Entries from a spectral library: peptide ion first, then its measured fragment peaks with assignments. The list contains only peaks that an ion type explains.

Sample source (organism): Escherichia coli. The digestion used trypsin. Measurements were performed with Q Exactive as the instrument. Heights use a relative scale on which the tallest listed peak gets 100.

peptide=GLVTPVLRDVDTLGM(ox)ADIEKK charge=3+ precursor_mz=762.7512
129.102|30 (y1-H2O)
143.118|52 (a2)
147.113|22 (y1)
171.113|71 (b2)
173.128|19 (int VT-CO)
187.144|10 (int TL-CO)
201.123|39 (int VT)
215.139|10 (int TL)
270.181|48 (b3)
272.159|9 (int TLG)
275.207|26 (y2)
353.218|13 (b4-H2O)
371.228|34 (b4)
404.250|14 (y3)
517.336|42 (y4)
632.361|11 (y5)
703.398|17 (y6)
843.456|18 (y8-CH4SO)
907.456|49 (y8)
926.512|80 (y17-CH4SO²⁺)
958.511|100 (y17²⁺)
977.034|31 (y18-CH4SO²⁺)
977.537|47 (y18-CH4SO²⁺+i)
1009.035|66 (y18²⁺)
1026.571|16 (y19-CH4SO²⁺)
1058.571|32 (y19²⁺)
1121.582|15 (y10)
1266.699|10 (b12)
ID confidence: 0.99

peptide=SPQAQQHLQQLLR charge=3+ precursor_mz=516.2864
101.071|60 (imm(Q))
110.072|100 (imm(H))
157.097|73 (a2)
175.119|69 (y1)
185.092|25 (b2)
288.203|19 (y2)
454.276|29 (y7²⁺)
487.277|57 (y12³⁺)
487.611|71 (y12³⁺+i)
529.345|32 (y4)
617.855|29 (y10²⁺)
657.404|53 (y5)
673.371|35 (y11-NH3²⁺)
770.488|62 (y6)
907.546|66 (y7)
ID confidence: 0.99